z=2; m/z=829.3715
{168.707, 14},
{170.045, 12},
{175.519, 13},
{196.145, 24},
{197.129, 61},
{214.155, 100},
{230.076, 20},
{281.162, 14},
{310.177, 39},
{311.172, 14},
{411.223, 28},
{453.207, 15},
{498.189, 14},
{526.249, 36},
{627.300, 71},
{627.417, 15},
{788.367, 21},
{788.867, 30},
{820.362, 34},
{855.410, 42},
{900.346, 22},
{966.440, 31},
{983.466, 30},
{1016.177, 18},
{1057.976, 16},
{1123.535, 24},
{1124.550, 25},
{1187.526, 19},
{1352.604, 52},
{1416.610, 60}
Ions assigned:
mz,ion
214.155,a2
230.076,internal-GGD
281.162,b3-H2O
310.177,y2
411.223,y3
453.207,b5-H2O
526.249,y4
627.300,y5
820.362,parent-H2O^2
855.410,y7
900.346,b9-H2O
966.440,y8-NH3
983.466,y8
1187.526,y10
1352.604,y13-CH4SO
1416.610,y13
Best hit: QIGGDGM(ox)QDITDTYK
Conf.: 99%
Other contenders: none found
PTMs: oxidation on M7; Calculated monoisotopic mass: 1656.7301 Da; Precursor error: -1.0 ppm; Backbone bonds with an ion: 8 of 14; Species: Mus musculus; Residues whose order the peaks leave open: Q1-I2, G3-D5, G6-M7, D9-I10, Y14-K15

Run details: Sample organism: Mus musculus. Proteolysis was carried out with trypsin. Instrument and fragmentation method: Orbitrap Exploris 480, HCD.